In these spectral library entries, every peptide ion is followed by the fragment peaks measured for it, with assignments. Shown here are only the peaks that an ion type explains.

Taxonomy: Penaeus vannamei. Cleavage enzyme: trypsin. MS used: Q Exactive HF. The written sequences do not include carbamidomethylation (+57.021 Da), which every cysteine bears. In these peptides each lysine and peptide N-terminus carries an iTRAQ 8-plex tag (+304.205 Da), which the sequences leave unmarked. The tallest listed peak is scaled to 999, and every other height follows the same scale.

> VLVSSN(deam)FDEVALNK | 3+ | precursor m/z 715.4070
102.055;239 = immonium E | 171.112;60 = internal VA | 245.076;322 = internal DE | 263.102;180 = internal N(deam)F | 290.096;86 = internal SSN(deam) |
305.209;295 = intact tag | 378.128;70 = internal N(deam)FD | 392.144;91 = internal FDE | 404.278;713 = b1+ | 451.314;718 = y1+ |
465.161;63 = internal SN(deam)FD | 517.361;555 = b2+ | 548.333;133 = y2-NH3+ | 565.358;999 = y2+ | 616.430;838 = b3+ |
661.415;77 = y3-NH3+ | 678.442;595 = y3+ | 703.463;201 = b4+ | 732.456;71 = y4-NH3+ | 749.479;564 = y4+ |
790.496;79 = b5+ | 848.553;78 = y5+ | 905.522;542 = b6+ | 1052.590;216 = b7+ | 1167.618;377 = b8+ |
1296.658;672 = b9+
Match confidence: 99%

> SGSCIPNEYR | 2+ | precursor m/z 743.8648
136.076;231 = immonium Y | 175.119;644 = y1+ | 305.209;515 = intact tag | 321.157;142 = y2-NH3+ | 338.182;999 = y2+ |
341.145;270 = internal PNE | 392.242;555 = b1+ | 449.265;140 = b2+ | 536.290;132 = b3+ | 661.294;370 = y5-NH3+ |
668.330;169 = a4+ | 678.320;914 = y5+ | 696.322;457 = b4+ | 734.851;254 = p-H2O++ | 781.419;186 = a5+ |
809.408;447 = b5+ | 1038.468;130 = y8+ | 1095.484;448 = y9+
Match confidence: 99%

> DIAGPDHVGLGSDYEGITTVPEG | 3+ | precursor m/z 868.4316
102.055;105 = immonium E | 110.071;796 = immonium H | 136.075;419 = immonium Y | 187.071;153 = y2-H2O+ | 302.134;999 = y3+ |
420.233;298 = b1+ | 533.314;94 = b2+ | 583.804;98 = b9++ | 604.354;117 = b3+ | 640.343;103 = b10++ |
769.887;285 = b13++ | 851.428;161 = b14++ | 915.940;116 = b15++ | 916.443;156 = b15++ isotope | 935.453;84 = b16-H2O++ |
944.453;368 = b16++ | 1010.514;83 = b7+
Match confidence: 99%

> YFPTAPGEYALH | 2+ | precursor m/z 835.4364
110.071;467 = immonium H | 136.076;272 = immonium Y | 156.077;999 = y1+ | 269.161;172 = y2+ | 284.124;185 = internal PGE |
440.279;107 = a1+ | 468.274;417 = b1+ | 518.221;83 = internal PGEYA | 587.350;115 = a2+ | 615.343;287 = b2+ |
786.375;119 = y7+ | 813.445;92 = b4+ | 884.479;188 = b5+ | 1167.597;79 = b8+
Match confidence: 99%